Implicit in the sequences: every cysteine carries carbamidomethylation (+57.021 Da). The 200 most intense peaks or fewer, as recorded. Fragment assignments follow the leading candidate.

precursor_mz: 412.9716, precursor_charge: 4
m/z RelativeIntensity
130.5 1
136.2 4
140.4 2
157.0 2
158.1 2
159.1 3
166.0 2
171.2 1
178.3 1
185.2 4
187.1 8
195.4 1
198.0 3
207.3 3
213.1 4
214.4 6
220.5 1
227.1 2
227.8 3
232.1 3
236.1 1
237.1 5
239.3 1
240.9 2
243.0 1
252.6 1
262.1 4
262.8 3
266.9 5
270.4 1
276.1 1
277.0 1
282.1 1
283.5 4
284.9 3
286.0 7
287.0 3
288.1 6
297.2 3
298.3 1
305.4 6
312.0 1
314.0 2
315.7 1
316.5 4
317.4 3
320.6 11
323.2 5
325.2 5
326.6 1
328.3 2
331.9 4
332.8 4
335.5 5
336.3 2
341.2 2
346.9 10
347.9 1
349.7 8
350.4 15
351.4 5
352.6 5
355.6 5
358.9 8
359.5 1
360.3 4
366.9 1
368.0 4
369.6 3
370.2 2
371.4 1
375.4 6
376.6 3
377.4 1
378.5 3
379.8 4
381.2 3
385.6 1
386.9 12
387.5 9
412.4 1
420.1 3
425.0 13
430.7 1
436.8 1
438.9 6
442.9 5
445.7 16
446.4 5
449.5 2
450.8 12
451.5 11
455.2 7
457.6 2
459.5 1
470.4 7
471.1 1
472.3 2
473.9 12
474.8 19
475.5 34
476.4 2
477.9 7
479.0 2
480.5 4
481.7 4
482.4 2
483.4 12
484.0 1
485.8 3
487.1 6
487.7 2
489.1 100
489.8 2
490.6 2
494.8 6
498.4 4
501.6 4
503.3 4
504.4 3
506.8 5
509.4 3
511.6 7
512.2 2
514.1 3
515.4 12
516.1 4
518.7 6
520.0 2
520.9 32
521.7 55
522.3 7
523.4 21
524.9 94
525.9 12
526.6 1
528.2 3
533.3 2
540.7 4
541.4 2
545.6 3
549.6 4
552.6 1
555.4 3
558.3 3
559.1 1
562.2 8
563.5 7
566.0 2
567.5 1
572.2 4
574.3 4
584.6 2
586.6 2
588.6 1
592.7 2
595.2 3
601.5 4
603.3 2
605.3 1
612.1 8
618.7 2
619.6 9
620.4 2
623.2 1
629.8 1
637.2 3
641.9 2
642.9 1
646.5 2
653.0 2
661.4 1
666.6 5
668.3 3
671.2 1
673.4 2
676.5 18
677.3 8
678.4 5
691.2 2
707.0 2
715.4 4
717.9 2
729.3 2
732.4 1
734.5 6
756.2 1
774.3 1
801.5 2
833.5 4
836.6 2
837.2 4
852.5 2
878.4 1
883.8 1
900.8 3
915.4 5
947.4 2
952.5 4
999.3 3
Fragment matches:
136.2 → imm. Y
185.2 → b2
425.0 → y7(2+)
451.5 → y11(3+)
489.1 → y8(2+) or y12(3+)
521.7 → y13(3+)
523.4 → y4
619.6 → y10(2+)
676.5 → y11(2+)
801.5 → b7
915.4 → b8
Shortlist:
1) SPINNFKNPNYGRK (confidence 99%)
Mods: none; Elemental formula: C73H113N23O21; Theoretical neutral mass: 1647.8481 Da; Precursor error: +5.5 ppm; Matched intensity: 22%; Cleavages seen: 7 of 13; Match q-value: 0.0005; Protein: Isoform 2 of Integrin beta-1 (Itgb1, P09055-2); Organism: Mus musculus; Precursor neutral mass: 1647.857 Da; Stretches of unproven order: N5-K7, P9-N10, Y11-K14

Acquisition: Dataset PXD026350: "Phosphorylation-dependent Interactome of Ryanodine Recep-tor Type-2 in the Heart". In terms of species, the sample is from Mus musculus. Recorded for this sample: material: heart ventricle lysate. The protease used was trypsin. MS2 spectra: CID, acquired on LTQ Orbitrap Discovery. The fragment scans are low resolution (about ±0.5 m/z).